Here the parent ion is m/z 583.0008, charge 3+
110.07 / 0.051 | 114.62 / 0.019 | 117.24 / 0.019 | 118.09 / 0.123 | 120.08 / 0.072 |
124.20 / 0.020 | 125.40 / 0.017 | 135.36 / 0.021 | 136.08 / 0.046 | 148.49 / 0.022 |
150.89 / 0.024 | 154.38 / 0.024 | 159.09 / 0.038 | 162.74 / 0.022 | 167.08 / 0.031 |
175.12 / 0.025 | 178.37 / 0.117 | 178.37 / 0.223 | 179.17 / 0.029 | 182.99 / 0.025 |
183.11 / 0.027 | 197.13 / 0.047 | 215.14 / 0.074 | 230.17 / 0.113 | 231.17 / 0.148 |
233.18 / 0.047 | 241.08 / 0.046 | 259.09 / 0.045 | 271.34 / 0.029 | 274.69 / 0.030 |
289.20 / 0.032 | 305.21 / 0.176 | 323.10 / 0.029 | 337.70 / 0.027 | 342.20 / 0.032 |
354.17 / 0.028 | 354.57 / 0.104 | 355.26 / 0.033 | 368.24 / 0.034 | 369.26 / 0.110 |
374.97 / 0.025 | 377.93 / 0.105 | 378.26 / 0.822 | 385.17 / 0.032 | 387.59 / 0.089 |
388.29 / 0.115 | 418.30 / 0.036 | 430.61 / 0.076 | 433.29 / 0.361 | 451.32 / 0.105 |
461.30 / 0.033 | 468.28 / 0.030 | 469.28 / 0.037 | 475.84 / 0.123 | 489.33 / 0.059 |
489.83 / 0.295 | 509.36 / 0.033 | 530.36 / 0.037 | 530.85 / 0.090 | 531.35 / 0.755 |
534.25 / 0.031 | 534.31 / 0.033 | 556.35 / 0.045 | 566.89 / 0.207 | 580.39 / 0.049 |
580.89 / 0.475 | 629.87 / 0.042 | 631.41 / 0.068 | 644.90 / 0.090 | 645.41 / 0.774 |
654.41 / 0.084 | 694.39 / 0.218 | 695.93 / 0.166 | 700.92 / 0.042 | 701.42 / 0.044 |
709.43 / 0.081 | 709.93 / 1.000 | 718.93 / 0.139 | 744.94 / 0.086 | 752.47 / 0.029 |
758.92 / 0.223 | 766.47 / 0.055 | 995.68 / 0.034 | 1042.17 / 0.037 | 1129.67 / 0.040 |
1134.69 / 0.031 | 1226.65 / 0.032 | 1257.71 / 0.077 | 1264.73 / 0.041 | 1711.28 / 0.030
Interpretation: (tmtpro)-K(tmtpro)QIT(ph)VEELV [99%]
Formula: C63[13C]14H134N13[15N]4O25P | Theoretical neutral mass: 1745.9825 Da | Precursor error: -1.1 ppm | Bonds covered: 7 of 8 | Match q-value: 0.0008 | Specificity: one end was not made by the enzyme | Stretches of unproven order: T4-V5
Peak assignments: 118.09 y1 +V; 231.17 y2 +L; 369.26 b1(2+) +(tmtpro)-K(tmtpro); 433.29 b2(2+) +Q; 489.83 b3(2+) +I; 629.87 b5(2+) +T(ph)V; 694.39 b6(2+) +E; 758.92 b7(2+) +E; 342.20 y3-H2O; 531.35 b4-H3PO4(2+); 580.89 b5-H3PO4(2+); 645.41 b6-H3PO4(2+); 709.93 b7-H3PO4(2+); 766.47 b8-H3PO4(2+); 241.08 EE-H2O internal; 259.09 EE internal; 305.21 tag ion

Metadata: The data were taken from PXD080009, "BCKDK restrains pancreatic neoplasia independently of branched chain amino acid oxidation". The material is from Mus musculus. Recorded for this sample: material: pancreas tissue; extract: phosphopeptide enrichment (Fe-NTA). Cleavage enzyme: trypsin. Instrument and fragmentation method: Orbitrap Fusion Lumos, HCD.